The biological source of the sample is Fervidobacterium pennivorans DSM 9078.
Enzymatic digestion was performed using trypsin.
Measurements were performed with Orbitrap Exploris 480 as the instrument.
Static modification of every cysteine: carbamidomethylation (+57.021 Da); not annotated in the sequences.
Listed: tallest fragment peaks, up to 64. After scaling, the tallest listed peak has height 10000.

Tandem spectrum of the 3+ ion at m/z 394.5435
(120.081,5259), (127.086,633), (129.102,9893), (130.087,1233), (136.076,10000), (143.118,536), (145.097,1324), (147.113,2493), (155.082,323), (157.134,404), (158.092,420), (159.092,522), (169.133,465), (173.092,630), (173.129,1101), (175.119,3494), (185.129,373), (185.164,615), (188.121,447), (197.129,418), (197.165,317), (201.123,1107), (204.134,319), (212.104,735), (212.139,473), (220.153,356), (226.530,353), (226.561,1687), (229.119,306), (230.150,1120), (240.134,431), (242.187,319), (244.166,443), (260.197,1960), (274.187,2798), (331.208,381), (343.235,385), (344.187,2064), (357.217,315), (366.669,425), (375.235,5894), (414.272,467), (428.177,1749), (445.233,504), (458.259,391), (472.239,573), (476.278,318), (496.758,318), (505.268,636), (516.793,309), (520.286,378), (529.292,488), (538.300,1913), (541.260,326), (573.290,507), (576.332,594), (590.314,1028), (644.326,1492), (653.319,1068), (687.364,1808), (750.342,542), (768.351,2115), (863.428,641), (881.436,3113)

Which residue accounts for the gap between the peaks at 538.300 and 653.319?
Taking the difference yields 115.019, in agreement with aspartate (D), residue mass 115.027.

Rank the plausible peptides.
ATKIN(+0.98)DYTVR
Match confidence: 0.99

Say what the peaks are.
y1 175.119; y2 274.187; y3 375.235; y3^2 188.121; y4 538.300; y5 653.319; y6 768.351; y7 881.436; y8^2 505.268; b2 173.092; b4 414.272; b5 529.292; b6 644.326; y1-17 158.092; y4-18 520.286; y6-18 750.342; y7-18 863.428; y8-17^2 496.758; b2-18 155.082; a2 145.097; int TV-28 173.129; int TV 201.123; int TK-18 212.139; int IN(+0.98) 229.119; int TK 230.150; int KI 242.187; int TKI 343.235; int TKIN(+0.98) 458.259; int KIN(+0.98)D 472.239; imm(Y) 136.076

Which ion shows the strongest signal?
It is imm(Y) at m/z 136.076: the immonium ion of tyrosine.

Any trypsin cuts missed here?
Total missed: 1 (after K3).

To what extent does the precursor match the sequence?
The error is -0.1 ppm relative to the theoretical m/z of 394.5435.

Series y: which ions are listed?
y1, y2, y3, y4, y5, y6, y7 and y8.